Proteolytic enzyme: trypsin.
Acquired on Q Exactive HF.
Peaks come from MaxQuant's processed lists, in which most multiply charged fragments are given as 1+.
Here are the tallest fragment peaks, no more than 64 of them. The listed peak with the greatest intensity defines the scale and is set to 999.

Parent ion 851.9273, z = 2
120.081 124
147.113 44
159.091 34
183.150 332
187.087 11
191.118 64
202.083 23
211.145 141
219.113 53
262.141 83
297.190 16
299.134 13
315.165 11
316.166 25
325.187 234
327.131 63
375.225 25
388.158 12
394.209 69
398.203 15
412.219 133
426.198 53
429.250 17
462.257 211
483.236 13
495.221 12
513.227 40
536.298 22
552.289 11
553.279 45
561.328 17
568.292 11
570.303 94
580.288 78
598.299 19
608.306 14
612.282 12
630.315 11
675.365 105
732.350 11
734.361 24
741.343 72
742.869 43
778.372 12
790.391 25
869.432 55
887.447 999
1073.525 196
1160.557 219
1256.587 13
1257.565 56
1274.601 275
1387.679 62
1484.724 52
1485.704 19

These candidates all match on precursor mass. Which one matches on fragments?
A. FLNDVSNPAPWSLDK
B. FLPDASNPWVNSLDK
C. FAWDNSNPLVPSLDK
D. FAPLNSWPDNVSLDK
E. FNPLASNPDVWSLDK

Final answer: D, FAPLNSWPDNVSLDK. Looking at matched b and y ions, we get 4 for A, 6 for B, 7 for C, 18 for D and 7 for E.

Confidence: almost certain
Ions assigned:
120.081,F immonium
147.113,y1
159.091,W immonium
183.150,int(PL-CO)
191.118,a2
202.083,int(NS)
211.145,int(PL)
219.113,b2
262.141,y2
315.165,int(LNS)
316.166,b3
325.187,int(PLN)
327.131,int(PDN)
375.225,y3
412.219,int(PLNS)
426.198,int(PDNV)
429.250,b4
462.257,y4
513.227,int(PDNVS)
561.328,y5
598.299,int(PLNSW)
630.315,b6
675.365,y6
734.361,y13-NH3++
742.869,y13++
790.391,y7
869.432,y8-H2O
887.447,y8
1073.525,y9
1160.557,y10
1256.587,y11-H2O
1257.565,y11-NH3
1274.601,y11
1387.679,y12
1484.724,y13